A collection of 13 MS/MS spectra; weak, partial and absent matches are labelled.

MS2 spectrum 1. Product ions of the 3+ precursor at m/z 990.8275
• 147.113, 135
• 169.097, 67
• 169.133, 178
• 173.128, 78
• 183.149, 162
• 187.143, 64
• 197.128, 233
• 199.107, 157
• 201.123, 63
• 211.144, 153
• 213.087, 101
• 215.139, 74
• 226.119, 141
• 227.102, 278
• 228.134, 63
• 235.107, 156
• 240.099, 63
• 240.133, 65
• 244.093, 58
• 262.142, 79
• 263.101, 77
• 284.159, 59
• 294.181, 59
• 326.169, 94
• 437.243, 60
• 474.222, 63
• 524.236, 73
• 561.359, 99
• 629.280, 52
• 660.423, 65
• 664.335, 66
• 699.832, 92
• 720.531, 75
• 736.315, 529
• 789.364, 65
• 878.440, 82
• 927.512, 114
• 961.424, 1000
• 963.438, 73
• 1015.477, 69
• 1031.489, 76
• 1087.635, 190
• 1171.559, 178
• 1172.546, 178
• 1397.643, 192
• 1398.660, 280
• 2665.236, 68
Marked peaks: 147.113 y1 +K, 262.142 y2 +D, 524.236 y4 +FD, 736.315 y6 +PD, 961.424 y8 +PQ, 1171.559 y10 +PL, 1397.643 y12 +PE, 263.101 b2 +DF, 789.364 b8-H2O, 235.107 a2, 284.159 int(SPV), 294.181 int(PVP), 326.169 int(VPE)
Best hit: DFSGLSSLLLEQSPVPEPLPQPDFDDK - fairly confident
Formula: C134H204N30O46
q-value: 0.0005
Residues whose order the peaks leave open: D1-F2, S3-V15, P16-E17, P18-L19, P20-Q21, P22-D23, F24-D25

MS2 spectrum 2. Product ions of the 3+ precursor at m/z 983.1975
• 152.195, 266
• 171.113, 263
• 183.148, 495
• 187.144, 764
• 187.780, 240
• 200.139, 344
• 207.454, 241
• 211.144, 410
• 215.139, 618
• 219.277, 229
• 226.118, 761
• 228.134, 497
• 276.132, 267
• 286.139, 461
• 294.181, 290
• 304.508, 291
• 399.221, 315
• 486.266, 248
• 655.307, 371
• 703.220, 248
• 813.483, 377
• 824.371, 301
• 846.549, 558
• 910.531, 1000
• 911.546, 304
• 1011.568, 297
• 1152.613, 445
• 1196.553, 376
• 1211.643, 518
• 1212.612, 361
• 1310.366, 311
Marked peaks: 187.144 y3^2+ +ILK, 813.483 y7, 910.531 y8 +P, 1011.568 y9 +T, 286.139 b3 +DGL, 399.221 b4 +L, 294.181 int(PPV)
Best hit: DGLLGDILQDLNTETPQITPPPVM[Oxidation]ILK - tentative

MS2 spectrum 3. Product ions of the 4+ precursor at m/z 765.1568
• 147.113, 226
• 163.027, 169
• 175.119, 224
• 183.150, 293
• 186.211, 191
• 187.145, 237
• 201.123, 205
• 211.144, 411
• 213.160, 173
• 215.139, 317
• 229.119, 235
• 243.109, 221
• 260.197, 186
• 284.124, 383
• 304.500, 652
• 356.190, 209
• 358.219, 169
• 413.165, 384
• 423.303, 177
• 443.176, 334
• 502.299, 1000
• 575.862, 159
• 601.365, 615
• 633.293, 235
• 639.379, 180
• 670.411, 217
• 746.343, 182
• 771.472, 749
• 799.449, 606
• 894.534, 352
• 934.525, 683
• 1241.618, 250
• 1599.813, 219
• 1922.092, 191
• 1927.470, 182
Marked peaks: 147.113 y1 +K, 260.197 y2 +L, 502.299 y5 +GAN, 601.365 y6 +V, 771.472 y8 +GI, 934.525 y9 +Y, 670.411 b6, 799.449 b7 +E, 1241.618 b11, 183.150 int(PL-CO), 187.145 int(TI-CO), 201.123 int(VT), 211.144 int(PL), 213.160 int(IV), 215.139 int(TI), 229.119 int(LD), 243.109 int(GAN), 284.124 int(PAD), 356.190 int(GANL), 413.165 int(PADE), 443.176 int(EPSE)
Best hit: KLDVTIEPSEEPLFPADELYGIVGANLK - fairly confident
Formula: C140H221N31O45
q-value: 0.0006
Residues whose order the peaks leave open: K1-I6, P8-E11, P12-L19, G21-I22, G24-N26

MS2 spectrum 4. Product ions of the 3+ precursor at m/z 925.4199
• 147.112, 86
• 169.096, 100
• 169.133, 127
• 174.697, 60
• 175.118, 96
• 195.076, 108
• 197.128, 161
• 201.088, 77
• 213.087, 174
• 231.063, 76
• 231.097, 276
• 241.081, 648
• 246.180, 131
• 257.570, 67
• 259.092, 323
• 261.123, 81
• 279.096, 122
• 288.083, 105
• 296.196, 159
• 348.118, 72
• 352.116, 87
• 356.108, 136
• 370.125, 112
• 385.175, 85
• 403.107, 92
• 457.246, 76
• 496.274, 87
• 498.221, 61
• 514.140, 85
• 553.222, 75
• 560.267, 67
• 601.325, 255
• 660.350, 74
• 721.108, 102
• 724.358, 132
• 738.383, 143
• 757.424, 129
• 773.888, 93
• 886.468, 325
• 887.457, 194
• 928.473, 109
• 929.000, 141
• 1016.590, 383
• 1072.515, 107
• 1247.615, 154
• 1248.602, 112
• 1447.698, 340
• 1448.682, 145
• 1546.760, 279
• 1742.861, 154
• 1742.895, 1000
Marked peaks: 147.112 y1 +K, 246.180 y2 +V, 601.325 y5 +PEE, 757.424 y6 +R, 886.468 y7 +E, 1247.615 y10 +FVD, 1447.698 y12 +AE, 724.358 y12^2+, 1546.760 y13 +V, 773.888 y13^2+, 1742.895 y15 +PV, 259.092 b2 +EE, 241.081 b2-H2O, 370.125 b3-H2O, 231.097 a2, 169.133 int(PV-CO), 197.128 int(PV), 201.088 int(AE), 288.083 int(DDG), 296.196 int(PVV), 403.107 int(DDGD), 496.274 int(PVVAE)
Best hit: EEEEDDGDLPVVAEFVDERPEEVK - fairly confident
Formula: C118H180N28O49
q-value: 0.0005
Residues whose order the peaks leave open: E3-L9, P10-V11, A13-E14, F15-D17, P20-E22

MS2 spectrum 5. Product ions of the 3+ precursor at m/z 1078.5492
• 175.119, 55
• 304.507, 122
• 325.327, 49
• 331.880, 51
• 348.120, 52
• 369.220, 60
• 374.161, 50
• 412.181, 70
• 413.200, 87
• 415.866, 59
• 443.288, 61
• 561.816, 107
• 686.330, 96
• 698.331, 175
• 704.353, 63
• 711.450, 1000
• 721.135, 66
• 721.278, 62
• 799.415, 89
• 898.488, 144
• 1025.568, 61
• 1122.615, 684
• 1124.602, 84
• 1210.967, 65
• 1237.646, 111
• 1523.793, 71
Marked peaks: 175.119 y1 +R, 711.450 y6, 1025.568 y9 +QAD, 1122.615 y10 +P, 561.816 y10^2+, 1237.646 y11 +D, 686.330 b6, 799.415 b7 +L, 898.488 b8 +V, 412.181 int(DPQA), 413.200 int(PSLD)
Best hit: KEEEAVLVGGEWSPSLDGLDPQADPQVLVR - fairly confident
Formula: C142H225N37O49
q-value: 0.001
Residues whose order the peaks leave open: K1-V6, G9-L19, Q22-D24, P25-V29

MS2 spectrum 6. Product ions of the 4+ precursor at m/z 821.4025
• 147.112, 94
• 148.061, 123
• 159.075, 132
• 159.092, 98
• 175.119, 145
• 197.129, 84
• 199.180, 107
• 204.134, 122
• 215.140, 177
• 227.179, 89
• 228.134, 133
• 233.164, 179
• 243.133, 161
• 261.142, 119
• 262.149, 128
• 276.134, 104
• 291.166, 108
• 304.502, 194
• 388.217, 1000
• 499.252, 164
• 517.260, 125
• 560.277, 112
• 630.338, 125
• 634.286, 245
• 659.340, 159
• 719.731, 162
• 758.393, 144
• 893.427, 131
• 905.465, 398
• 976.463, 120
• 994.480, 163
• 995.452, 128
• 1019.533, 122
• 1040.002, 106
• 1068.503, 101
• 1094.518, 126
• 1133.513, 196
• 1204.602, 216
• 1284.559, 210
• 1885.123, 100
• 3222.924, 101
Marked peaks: 147.112 y1 +K, 204.134 y2 +G, 291.166 y3 +S, 388.217 y4 +P, 517.260 y5 +E, 630.338 y6 +L, 758.393 y7 +Q, 905.465 y8 +F, 893.427 b8, 994.480 b9 +T, 1204.602 b11 +PI, 659.340 b12^2+ +I, 1040.002 b20^2+, 1068.503 b21^2+ +G, 499.252 y5-H2O, 976.463 b9-H2O, 995.452 b19-H2O^2+, 197.129 int(IT-H2O), 215.140 int(IT), 243.133 int(EL), 276.134 int(FQ)
Best hit: DSGFVHIHTPIITSNDSEGAGELFQLEPSGK - fairly confident
Formula: C144H220N38O50
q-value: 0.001
Residues whose order the peaks leave open: D1-H8, P10-I11, T13-A20, E22-L23

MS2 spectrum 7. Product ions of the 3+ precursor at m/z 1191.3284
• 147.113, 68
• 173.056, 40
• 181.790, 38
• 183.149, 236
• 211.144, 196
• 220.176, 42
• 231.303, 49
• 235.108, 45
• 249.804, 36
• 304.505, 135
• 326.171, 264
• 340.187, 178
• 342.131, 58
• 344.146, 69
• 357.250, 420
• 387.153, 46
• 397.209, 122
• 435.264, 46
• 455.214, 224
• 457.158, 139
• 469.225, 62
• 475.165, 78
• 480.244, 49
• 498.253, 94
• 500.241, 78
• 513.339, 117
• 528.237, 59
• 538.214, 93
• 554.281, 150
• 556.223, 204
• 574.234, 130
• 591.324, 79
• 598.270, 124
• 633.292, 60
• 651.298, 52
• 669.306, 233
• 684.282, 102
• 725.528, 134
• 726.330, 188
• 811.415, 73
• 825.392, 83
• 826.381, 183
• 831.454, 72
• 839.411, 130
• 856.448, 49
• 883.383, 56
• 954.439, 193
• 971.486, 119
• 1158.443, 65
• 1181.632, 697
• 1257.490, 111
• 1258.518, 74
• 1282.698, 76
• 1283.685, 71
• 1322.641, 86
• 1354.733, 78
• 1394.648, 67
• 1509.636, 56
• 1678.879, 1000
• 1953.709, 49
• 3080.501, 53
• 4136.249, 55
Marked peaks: 211.144 b2 +IP, 1181.632 b11, 1678.879 b15, 183.149 a2, 342.131 int(DPE)
Best hit: IPGVDPENVFIGRHFIIGLSTVTFTLPLSLYR - tentative

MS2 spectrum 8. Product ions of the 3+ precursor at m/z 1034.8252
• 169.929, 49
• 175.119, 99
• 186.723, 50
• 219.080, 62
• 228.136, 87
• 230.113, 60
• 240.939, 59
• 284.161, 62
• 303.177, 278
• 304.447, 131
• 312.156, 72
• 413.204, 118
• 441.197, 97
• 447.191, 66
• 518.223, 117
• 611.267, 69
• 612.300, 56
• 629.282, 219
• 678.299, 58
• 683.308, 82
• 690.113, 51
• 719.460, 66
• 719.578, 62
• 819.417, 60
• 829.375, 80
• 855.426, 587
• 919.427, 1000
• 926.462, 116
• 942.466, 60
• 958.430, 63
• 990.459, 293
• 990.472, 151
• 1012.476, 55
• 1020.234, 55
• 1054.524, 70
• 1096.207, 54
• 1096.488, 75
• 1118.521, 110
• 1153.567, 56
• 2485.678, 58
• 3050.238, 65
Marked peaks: 175.119 y1 +R, 303.177 y3 +GA, 919.427 y9, 990.472 y10 +A, 1118.521 y11 +Q, 447.191 b4, 518.223 b5 +A, 829.375 b8 +PDV, 958.430 b9 +E, 855.426 y9-CH4SO, 926.462 y10-CH4SO, 1054.524 y11-CH4SO, 284.161 int(PSV), 312.156 int(PDV), 413.204 int(PSVE), 441.197 int(PDVE)
Best hit: AEVM[Oxidation]APDVEVSLPSVETDVQAPGSM[Oxidation]LDGAR - fairly confident
Formula: C129H212N34O50S2
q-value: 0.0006
Residues whose order the peaks leave open: A1-M4, P6-V8, V10-V19, P22-D27, G28-A29

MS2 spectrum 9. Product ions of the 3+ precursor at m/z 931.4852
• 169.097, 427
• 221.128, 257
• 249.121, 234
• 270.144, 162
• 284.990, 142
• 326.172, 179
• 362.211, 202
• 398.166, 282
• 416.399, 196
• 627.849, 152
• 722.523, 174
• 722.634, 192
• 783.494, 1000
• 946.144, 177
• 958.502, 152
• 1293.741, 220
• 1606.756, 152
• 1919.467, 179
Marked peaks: 783.494 y7, 1293.741 y12, 249.121 b2 +TF, 362.211 b3 +I, 221.128 a2, 169.097 int(PA), 270.144 int(PAT), 326.172 int(PVE), 398.166 int(PGNE)
Best hit: TFITSDFM[Oxidation]TGIPATPGNEIPVEVVLK - tentative

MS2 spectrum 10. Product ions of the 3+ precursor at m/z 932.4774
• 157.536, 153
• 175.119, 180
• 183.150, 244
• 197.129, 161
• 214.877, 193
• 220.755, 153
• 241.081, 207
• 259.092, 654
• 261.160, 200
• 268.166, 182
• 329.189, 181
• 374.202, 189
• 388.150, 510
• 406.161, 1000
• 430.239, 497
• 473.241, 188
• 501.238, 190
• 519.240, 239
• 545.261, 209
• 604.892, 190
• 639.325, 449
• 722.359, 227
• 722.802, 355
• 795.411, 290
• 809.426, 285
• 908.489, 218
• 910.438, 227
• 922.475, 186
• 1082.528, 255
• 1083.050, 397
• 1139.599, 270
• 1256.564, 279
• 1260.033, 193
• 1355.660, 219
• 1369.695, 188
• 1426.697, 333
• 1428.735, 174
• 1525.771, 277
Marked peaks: 175.119 y1 +R, 329.189 y3 +PG, 430.239 y4 +T, 545.261 y5 +D, 795.411 y7 +LH, 910.438 y8 +D, 1355.660 y12, 1426.697 y13 +A, 1525.771 y14 +V, 259.092 b2 +EE, 406.161 b3 +F, 519.240 b4 +L, 1369.695 b11, 241.081 b2-H2O, 388.150 b3-H2O, 501.238 b4-H2O, 261.160 int(FL), 639.325 int(PIYHQ)
Best hit: EEFLIPIYHQVAVQFADLHDTPGR - confident
Formula: C129H191N33O37
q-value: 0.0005
Residues whose order the peaks leave open: I5-Q10, V13-A16, L18-H19, P22-G23

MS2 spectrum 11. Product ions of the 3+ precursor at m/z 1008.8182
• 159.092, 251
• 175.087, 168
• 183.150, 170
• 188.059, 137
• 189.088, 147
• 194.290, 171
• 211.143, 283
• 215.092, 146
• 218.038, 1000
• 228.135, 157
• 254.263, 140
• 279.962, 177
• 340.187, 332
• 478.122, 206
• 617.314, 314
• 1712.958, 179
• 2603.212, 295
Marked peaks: 617.314 y11^2+, 211.143 b2 +LP, 183.150 a2, 340.187 int(ELP), 159.092 imm W
Best hit: LPFPPEQGDELPELDNMADNWLGSIAR - tentative

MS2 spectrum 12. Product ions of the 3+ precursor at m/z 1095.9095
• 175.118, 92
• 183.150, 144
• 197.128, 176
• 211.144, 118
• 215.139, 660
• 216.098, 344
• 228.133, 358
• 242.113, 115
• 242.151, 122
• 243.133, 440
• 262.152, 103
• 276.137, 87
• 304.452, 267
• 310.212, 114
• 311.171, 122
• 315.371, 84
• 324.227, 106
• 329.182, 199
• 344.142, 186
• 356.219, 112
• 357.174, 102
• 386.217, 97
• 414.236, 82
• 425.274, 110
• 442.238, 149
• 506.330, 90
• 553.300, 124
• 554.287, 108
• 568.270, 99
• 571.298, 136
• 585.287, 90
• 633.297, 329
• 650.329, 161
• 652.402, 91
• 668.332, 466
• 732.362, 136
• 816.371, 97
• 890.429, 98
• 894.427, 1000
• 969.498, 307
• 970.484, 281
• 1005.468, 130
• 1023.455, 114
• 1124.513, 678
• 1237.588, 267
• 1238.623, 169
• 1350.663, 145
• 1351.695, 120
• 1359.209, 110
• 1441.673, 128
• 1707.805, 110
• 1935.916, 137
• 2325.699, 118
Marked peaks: 442.238 y4, 668.332 y6 +PE, 894.427 y8 +PE, 1023.455 y9 +E, 1124.513 y10 +T, 1237.588 y11 +L, 1350.663 y12 +I, 1707.805 y15 +EDL, 243.133 b2 +EI, 356.219 b3 +L, 571.298 b5 +NT, 650.329 y6-H2O, 1005.468 y9-H2O, 553.300 b5-H2O, 554.287 b5-NH3, 215.139 a2, 183.150 int(PL-CO), 211.144 int(PL), 216.098 int(NT), 228.133 int(LN), 311.171 int(LNT-H2O), 324.227 int(PLL), 329.182 int(LNT), 344.142 int(VED), 357.174 int(VQE), 425.274 int(TPLL), 652.402 int(PLLTVQ)
Best hit: EILNTPLLTVQEGAVEDLILTEPEPEHTGK - fairly confident
Formula: C145H237N35O51
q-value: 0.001
Residues whose order the peaks leave open: E1-I2, N4-T5, P6-V15, E16-L18, P23-E24, P25-E26, H27-K30

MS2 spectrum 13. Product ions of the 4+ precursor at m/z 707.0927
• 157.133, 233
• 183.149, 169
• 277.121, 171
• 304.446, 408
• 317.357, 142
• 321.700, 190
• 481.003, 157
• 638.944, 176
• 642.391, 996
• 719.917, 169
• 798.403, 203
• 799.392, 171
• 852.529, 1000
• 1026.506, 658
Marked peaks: 642.391 y6, 321.700 y6^2+, 1026.506 y18^2+
Best hit: FC[+45.9877]INHLTEVTQTAAFWQM[+15.9949]DGPLLK - tentative

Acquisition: The sample originates from Homo sapiens. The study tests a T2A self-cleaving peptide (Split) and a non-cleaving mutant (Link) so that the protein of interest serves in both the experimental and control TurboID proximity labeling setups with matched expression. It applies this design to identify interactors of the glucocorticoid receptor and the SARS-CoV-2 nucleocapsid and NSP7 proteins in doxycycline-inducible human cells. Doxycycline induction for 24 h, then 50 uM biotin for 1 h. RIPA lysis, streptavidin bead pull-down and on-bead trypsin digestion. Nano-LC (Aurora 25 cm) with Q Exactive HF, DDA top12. Digestion protease: trypsin. For these measurements the instrument was Q Exactive HF. Fragment m/z values are singly charged equivalents where a charge could be assigned, and as recorded otherwise.